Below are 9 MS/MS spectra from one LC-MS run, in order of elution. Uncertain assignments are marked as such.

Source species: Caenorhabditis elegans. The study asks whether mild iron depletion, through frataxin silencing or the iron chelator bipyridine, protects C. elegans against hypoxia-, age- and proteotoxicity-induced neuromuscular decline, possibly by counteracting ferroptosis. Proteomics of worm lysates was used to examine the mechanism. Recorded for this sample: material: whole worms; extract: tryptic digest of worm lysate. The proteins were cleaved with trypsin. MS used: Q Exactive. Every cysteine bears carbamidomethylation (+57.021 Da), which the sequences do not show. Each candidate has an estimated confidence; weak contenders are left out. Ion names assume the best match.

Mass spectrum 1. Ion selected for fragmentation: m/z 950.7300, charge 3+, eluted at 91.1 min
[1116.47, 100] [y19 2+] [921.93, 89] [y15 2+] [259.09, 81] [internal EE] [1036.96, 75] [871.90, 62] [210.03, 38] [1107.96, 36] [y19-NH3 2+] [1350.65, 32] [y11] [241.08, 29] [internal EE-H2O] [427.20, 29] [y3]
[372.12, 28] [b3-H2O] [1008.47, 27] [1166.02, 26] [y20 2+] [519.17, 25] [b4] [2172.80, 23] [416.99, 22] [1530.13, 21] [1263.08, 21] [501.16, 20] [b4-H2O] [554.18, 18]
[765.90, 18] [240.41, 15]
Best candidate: EMEEVCGGDTPYMSTNELLEHHDR via the M+1 peak (about even)

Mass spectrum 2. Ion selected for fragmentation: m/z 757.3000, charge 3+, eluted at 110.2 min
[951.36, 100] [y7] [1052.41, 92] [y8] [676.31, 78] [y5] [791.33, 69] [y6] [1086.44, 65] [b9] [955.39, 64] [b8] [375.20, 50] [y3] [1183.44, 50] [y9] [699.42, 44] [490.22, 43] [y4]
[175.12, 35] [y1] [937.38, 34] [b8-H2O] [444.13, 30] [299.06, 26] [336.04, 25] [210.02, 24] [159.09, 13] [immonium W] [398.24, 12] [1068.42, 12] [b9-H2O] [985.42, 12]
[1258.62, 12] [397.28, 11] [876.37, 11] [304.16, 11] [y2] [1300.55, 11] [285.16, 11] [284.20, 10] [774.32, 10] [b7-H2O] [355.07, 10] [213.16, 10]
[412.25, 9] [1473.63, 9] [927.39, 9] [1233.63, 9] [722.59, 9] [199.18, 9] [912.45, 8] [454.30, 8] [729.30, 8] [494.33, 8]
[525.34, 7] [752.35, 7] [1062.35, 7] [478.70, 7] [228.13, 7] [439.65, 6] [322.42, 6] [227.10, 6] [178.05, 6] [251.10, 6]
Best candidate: FGHTYADYMMTCDWDAER via the M+1 peak (almost certain)
Modified residues: only the fixed ones | Calculated mass: 2267.8711 Da | Intensity explained: 64% | Species: Caenorhabditis elegans

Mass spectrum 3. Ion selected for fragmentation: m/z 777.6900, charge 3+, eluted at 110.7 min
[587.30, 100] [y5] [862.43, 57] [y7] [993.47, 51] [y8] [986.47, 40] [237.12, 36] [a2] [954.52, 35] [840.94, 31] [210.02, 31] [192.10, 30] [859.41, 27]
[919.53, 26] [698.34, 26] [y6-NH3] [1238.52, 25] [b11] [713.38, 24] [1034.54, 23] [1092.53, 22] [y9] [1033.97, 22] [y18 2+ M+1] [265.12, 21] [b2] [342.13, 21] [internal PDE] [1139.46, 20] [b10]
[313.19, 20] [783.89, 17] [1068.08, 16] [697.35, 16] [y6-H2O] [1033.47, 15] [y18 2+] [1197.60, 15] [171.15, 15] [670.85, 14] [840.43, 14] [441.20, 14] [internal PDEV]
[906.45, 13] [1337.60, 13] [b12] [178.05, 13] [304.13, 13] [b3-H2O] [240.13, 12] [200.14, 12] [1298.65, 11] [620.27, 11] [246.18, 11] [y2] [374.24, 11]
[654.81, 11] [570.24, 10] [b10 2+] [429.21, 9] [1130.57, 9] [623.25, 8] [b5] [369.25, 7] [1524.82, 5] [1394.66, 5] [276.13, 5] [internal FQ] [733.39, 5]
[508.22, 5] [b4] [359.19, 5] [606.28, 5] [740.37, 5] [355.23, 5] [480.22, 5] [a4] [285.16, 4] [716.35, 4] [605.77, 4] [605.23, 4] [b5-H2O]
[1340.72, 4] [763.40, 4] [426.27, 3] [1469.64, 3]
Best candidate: YTGWDADKSDVVMFQPDEVK via the M+1 peak (highly likely)
Modified residues: none | Calculated mass: 2329.0573 Da | Intensity explained: 48% | Species: Caenorhabditis elegans

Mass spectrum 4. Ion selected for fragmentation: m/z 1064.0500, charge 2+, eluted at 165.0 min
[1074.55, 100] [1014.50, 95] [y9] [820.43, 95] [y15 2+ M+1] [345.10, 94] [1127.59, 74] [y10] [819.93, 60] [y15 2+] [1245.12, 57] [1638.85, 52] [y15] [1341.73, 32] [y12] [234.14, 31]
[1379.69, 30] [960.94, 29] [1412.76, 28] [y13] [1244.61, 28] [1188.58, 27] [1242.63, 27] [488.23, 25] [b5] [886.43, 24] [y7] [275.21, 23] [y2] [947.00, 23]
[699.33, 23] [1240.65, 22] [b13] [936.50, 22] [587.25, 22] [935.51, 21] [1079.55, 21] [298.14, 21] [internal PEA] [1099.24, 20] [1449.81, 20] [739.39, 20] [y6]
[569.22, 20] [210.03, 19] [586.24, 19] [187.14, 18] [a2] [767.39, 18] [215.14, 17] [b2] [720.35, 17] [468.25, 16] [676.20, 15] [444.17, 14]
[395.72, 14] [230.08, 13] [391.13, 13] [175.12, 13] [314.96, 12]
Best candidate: LTGTDPEATIIGAFAMFDKK via the M+1 peak (highly likely)
Modified residues: none | Calculated mass: 2125.0765 Da | Intensity explained: 43% | Species: Caenorhabditis elegans

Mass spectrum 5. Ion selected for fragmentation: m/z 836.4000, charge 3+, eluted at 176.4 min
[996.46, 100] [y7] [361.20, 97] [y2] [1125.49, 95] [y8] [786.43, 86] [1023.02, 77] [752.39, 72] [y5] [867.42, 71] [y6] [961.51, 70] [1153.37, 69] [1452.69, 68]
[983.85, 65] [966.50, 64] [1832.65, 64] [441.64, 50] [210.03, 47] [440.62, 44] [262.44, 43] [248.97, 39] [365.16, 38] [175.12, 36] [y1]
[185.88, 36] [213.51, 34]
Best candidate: IFHLGLGDDDANLEEDFMIWR via the M+1 peak (highly likely)
Modified residues: none | Calculated mass: 2505.1635 Da | Intensity explained: 34% | Species: Caenorhabditis elegans

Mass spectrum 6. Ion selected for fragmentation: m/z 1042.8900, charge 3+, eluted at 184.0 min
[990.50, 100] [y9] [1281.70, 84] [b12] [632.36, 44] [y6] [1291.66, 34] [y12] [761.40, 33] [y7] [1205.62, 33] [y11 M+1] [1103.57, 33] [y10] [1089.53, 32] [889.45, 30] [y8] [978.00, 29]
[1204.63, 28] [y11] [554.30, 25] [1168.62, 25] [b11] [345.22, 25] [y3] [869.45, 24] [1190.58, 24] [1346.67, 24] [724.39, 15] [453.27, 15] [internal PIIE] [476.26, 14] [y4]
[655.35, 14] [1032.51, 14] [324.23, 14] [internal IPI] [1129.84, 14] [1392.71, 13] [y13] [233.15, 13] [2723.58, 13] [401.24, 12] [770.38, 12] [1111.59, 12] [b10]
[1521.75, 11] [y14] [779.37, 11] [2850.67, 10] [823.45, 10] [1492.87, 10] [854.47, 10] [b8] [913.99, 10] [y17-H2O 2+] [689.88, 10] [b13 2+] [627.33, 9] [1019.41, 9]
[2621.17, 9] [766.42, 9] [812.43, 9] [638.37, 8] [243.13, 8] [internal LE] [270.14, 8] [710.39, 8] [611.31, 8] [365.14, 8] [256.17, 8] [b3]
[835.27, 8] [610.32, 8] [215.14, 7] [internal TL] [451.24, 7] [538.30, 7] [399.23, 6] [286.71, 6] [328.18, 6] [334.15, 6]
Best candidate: AALLDQLEKEGIPIIETSTLTQEGVMGLR via the M+1 peak (almost certain)
Modified residues: none | Calculated mass: 3124.6690 Da | Intensity explained: 58% | Species: Caenorhabditis elegans

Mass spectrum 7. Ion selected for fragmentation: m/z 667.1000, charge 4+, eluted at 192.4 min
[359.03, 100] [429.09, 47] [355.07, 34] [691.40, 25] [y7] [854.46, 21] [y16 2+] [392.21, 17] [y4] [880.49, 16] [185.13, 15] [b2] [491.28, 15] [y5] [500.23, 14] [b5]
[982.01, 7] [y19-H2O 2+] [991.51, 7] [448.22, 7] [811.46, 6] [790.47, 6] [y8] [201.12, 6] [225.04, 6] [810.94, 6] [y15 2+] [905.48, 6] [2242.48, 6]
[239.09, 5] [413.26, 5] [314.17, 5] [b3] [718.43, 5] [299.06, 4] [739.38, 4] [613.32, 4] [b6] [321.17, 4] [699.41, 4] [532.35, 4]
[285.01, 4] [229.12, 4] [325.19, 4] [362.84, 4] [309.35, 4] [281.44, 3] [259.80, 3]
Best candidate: ALEADIAGDTSGEFRDLLVSLVTGSK via the M+1 peak (highly likely)
Modified residues: none | Calculated mass: 2663.3654 Da | Intensity explained: 31% | Species: Caenorhabditis elegans

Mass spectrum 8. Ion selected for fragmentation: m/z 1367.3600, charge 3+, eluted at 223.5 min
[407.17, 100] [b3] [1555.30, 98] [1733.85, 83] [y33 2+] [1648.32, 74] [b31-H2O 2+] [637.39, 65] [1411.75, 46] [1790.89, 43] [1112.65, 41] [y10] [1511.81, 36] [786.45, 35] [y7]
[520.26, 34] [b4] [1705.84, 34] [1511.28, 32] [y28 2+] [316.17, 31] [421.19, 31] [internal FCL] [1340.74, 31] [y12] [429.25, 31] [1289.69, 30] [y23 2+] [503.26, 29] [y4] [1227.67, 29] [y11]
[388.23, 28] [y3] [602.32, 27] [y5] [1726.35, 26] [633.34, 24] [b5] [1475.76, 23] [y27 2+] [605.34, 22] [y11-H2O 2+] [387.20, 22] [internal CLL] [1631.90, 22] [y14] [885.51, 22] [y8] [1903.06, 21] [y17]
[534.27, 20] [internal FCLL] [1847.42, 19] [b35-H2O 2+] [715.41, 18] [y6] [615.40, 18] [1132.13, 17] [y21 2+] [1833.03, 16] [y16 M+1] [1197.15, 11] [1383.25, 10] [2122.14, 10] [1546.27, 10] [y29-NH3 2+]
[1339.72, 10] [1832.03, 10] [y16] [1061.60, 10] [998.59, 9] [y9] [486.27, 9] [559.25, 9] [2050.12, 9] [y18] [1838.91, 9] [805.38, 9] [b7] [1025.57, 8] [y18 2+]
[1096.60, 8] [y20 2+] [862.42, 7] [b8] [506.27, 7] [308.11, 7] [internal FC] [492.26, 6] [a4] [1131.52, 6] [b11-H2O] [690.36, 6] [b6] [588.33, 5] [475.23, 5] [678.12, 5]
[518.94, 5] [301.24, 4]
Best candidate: VFCLLGDGESAEGSVWEAAAFASIYKLDNLVAIVDVNR via the M+1 peak (almost certain)
Modified residues: only the fixed ones | Calculated mass: 4098.0408 Da | Intensity explained: 64% | Species: Caenorhabditis elegans

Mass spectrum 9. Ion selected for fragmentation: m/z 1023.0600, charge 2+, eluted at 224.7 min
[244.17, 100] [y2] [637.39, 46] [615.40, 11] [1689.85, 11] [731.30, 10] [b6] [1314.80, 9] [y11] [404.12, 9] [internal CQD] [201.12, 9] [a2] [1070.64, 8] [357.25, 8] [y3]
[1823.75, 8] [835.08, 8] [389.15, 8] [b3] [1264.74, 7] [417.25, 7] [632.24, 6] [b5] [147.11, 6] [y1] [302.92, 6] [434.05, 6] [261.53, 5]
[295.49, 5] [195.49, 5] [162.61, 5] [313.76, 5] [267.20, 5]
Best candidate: DICQDVLN(deam)LLDKFLIPK (about even) / DICQDVLNLLDKFLIPK via the M+1 peak (less likely)
Either deamidation, or the instrument picked a heavier isotope.
Species: Caenorhabditis elegans